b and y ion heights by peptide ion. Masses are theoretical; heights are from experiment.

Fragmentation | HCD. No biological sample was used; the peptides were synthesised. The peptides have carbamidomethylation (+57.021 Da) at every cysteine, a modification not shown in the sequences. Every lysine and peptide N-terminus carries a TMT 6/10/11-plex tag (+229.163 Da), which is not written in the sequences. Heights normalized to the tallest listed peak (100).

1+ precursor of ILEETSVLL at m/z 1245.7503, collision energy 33
343.254/53 [b1]  344.254/18 [y3]  456.338/33 [b2]  585.381/37 [b3]  714.424/43 [b4]
815.471/28 [b5]  902.503/42 [b6]  903.503/100 [y8]  1001.572/18 [b7]  1114.656/5 [b8]

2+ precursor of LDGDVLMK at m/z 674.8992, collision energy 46
343.254/16 [b1]  376.276/26 [y1]  458.281/31 [b2]  507.316/17 [y2]  515.303/6 [b3]
620.400/9 [y3]  630.330/100 [b4]  719.469/6 [y4]  729.398/18 [b5]  842.482/8 [b6]
891.517/3 [y6]  1006.544/1 [y7]

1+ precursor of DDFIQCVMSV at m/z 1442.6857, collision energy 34
205.118/1 [y2]  345.197/22 [b1]  460.224/100 [b2]  607.292/88 [b3]  720.377/62 [b4]
848.435/59 [b5]  1008.466/50 [b6]  1107.534/22 [b7]  1238.575/11 [b8]  1325.607/4 [b9]

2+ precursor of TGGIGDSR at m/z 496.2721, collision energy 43
175.119/29 [y1]  262.151/100 [y2]  331.218/6 [b1]  388.239/2 [b2]  434.199/2 [y4]
445.261/18 [b3]  558.345/8 [b4]  615.366/7 [b5]  661.326/7 [y7]  730.393/25 [b6]
817.425/4 [b7]